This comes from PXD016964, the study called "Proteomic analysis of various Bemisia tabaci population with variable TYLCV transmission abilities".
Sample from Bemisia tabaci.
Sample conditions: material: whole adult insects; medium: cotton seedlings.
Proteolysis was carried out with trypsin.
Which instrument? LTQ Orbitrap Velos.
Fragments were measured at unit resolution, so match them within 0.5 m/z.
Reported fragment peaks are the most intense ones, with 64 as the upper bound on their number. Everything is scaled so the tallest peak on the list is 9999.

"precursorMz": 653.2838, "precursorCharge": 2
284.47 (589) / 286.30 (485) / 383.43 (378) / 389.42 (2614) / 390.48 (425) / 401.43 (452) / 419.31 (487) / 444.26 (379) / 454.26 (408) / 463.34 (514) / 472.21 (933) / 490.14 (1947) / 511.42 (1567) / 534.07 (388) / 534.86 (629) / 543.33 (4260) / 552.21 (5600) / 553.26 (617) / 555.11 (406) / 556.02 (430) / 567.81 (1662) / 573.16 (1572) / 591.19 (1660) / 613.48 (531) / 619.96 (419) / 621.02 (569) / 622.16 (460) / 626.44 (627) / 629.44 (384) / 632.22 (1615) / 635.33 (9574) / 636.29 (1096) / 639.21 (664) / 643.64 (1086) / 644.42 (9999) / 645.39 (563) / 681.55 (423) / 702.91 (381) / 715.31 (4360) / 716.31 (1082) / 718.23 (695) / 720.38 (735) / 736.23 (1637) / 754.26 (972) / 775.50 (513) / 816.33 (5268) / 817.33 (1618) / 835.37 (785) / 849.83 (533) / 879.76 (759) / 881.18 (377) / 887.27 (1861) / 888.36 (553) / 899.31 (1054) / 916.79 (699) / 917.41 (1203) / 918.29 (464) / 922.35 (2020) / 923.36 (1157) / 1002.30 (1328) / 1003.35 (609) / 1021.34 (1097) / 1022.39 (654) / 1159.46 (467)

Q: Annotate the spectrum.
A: 552.21 = y4; 715.31 = y5; 816.33 = y6; 887.27 = y7; 444.26 = y7²⁺; 1002.30 = y8; 490.14 = b5; 591.19 = b6; 754.26 = b7; 917.41 = b8; 1159.46 = b10; 543.33 = y9-H2O²⁺; 472.21 = b5-H2O; 573.16 = b6-H2O; 736.23 = b7-H2O; 899.31 = b8-H2O; 644.42 = prec-H2O²⁺; 553.26 = y4 M+1; 716.31 = y5 M+1; 817.33 = y6 M+1; 888.36 = y7 M+1; 918.29 = b8 M+1

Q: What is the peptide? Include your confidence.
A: DSTDATYYNQK (99%)

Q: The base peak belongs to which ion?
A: m/z 644.42 represents prec-H2O²⁺, namely the whole peptide after loss of water.

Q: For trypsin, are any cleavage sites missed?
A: It has none.